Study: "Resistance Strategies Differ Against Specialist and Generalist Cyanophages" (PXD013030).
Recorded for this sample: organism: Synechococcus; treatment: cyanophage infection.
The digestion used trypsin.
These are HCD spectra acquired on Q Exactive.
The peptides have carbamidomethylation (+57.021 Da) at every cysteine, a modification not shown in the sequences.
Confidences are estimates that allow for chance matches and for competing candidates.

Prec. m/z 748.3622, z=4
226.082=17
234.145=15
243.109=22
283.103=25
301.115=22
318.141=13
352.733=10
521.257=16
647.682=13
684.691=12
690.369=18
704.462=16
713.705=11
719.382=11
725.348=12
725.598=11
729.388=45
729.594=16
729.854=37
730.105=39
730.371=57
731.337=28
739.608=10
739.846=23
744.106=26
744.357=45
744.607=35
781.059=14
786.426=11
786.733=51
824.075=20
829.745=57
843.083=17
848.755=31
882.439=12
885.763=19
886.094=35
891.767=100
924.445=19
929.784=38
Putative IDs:
  RPKPPKPPVNSEENKQNQSSDEGENQG (90%)
PTMs: none | Elemental formula: C122H196N40O48 | Calculated mass: 2989.4126 Da | Error: +2.4 ppm | Explained intensity: 47% | Bond coverage: 9 of 26 | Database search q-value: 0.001
Labelled peaks:
318.14: y3
704.46: b6
352.73: b6++
647.68: b17+++
690.37: b18+++
719.38: b19+++
786.73: b21+++
829.75: b22+++
848.76: b23+++
891.77: b24+++
929.78: b25+++
301.12: y3-NH3
744.11: p-NH3++++
744.36: p-NH3++++ isotope
744.61: p-NH3++++ 2nd isotope